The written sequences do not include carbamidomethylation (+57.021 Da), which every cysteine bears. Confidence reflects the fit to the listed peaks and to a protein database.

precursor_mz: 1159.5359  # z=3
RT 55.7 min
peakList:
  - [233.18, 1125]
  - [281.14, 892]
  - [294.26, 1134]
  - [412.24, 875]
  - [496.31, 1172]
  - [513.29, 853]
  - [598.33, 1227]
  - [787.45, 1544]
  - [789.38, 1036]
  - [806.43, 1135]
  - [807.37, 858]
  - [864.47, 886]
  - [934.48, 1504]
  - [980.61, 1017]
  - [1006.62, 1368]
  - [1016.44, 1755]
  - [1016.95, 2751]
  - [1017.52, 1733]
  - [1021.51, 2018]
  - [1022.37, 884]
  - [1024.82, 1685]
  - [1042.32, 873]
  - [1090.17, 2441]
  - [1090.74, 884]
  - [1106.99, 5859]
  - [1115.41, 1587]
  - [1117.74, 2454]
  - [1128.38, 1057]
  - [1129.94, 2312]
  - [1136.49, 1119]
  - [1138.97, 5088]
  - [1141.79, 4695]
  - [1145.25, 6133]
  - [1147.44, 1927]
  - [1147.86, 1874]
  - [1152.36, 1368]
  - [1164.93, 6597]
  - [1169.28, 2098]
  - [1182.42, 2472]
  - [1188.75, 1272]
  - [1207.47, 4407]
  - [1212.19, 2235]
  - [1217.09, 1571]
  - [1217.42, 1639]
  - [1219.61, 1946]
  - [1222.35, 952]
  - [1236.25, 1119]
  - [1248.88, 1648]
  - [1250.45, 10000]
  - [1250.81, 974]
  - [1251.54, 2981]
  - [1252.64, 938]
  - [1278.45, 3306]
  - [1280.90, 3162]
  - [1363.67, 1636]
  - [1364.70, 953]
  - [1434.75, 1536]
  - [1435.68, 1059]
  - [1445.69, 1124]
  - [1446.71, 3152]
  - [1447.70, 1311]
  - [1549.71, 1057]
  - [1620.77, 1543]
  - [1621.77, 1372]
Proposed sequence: LFWNNMKPNGGGEPGGSIADAINDSFGSFSDFK (strong, 90%)
Formula: C155H222N40O50S | Error: +2.3 ppm | Share of listed intensity explained: 34% | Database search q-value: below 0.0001 | From protein: Superoxide dismutase (Nmar_0394, A9A591) | Species: Nitrosopumilus maritimus
Peak annotations:
  1250.45 y11+
  1145.25 b9+
  1016.95 y20++
  1021.51 y9+
  1219.61 b24-H2O++
  1363.67 y12+
  787.45 y7+
  1620.77 y15+
  1434.75 y13+
  934.48 b7+ or y8+
  1621.77 y15+ isotope
  496.31 y4+
  806.43 b6+
  294.26 y2+
  233.18 a2+
  1445.69 b13+
  1136.49 y10+
  1435.68 y13+ isotope
  1128.38 b9-NH3+
  1549.71 y14+
  789.38 b6-NH3+
  1364.70 y12+ isotope
  1022.37 y9+ isotope

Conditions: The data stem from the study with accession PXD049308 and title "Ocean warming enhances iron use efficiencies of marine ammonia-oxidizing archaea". Organism(s): Nitrosopumilus maritimus SCM1. The sample: strain: SCM1; material: whole cells; medium: trace metal clean medium with 1 mM ammonia. The peptides result from digestion with trypsin. Instrument: Orbitrap Fusion. Fragment tolerance: 0.5 m/z.